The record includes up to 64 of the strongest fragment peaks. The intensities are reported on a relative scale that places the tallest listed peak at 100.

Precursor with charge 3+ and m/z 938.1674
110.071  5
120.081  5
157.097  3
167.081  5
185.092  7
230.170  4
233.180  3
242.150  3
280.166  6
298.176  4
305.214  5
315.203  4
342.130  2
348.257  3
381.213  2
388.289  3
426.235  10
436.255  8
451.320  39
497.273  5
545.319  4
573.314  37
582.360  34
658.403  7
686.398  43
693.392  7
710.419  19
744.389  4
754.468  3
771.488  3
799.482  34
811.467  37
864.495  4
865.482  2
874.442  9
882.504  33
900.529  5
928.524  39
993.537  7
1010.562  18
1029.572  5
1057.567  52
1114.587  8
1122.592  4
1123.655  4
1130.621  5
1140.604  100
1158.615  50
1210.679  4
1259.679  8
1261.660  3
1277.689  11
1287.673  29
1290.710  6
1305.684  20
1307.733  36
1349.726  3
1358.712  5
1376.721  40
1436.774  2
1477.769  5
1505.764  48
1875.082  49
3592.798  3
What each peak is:
m/z 451.320: y1 +K[TMTpro]
m/z 582.360: y2 +M
m/z 710.419: y3 +Q
m/z 811.467: y4 +T
m/z 882.504: y5 +A
m/z 1010.562: y6 +Q
m/z 1123.655: y7 +L
m/z 1210.679: y8 +S
m/z 1307.733: y9 +P
m/z 1436.774: y10 +E
m/z 436.255: b1 +[TMTpro]-M
m/z 573.314: b2 +H
m/z 686.398: b3 +I
m/z 799.482: b4 +L
m/z 928.524: b5 +E
m/z 1057.567: b6 +E
m/z 1158.615: b7 +T
m/z 1305.684: b8 +F
m/z 1376.721: b9 +A
m/z 1505.764: b10 +E
m/z 693.392: y3-NH3
m/z 864.495: y5-H2O
m/z 865.482: y5-NH3
m/z 993.537: y6-NH3
m/z 497.273: y6-NH3++
m/z 1290.710: y9-NH3
m/z 1140.604: b7-H2O
m/z 1287.673: b8-H2O
m/z 1358.712: b9-H2O
m/z 545.319: a2
m/z 658.403: a3
m/z 771.488: a4
m/z 900.529: a5
m/z 1029.572: a6
m/z 1130.621: a7
m/z 1277.689: a8
m/z 1477.769: a10
m/z 157.097: internal-PS-CO
m/z 167.081: internal-PS-H2O
m/z 185.092: internal-PS
m/z 242.150: internal-LQ
m/z 280.166: internal-PSL-H2O
m/z 298.176: internal-PSL
m/z 426.235: internal-PSLQ
m/z 110.071: imm H
m/z 120.081: imm F
m/z 305.214: intact tag
Likeliest peptide: [TMTpro]-MHILEETFAEPSLQATQMK[TMTpro] (prob. 99%)
Mods: a TMTpro tag on the N-terminus and a TMTpro tag on K19
Chemical formula: C112[13C]14H204N26[15N]4O37S2
Calculated monoisotopic mass: 2811.4796 Da
Explained intensity: 88%
Bond coverage: 18 of 18
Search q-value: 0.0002
Source protein: Myocardin related transcription factor B (Mrtfb, A0A8I6GJE3)
Species: Rattus norvegicus
Stretches of unproven order: none

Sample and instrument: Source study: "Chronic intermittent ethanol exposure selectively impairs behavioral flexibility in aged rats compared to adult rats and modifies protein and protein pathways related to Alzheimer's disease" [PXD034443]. Source species: Rattus norvegicus. Sample details: material: hippocampus; time: aged (70 weeks old at start); tmt mix: ethanol gavage and water gavage rats; fraction: 4. Proteolytic enzyme: trypsin. Spectrometer: Q Exactive HF.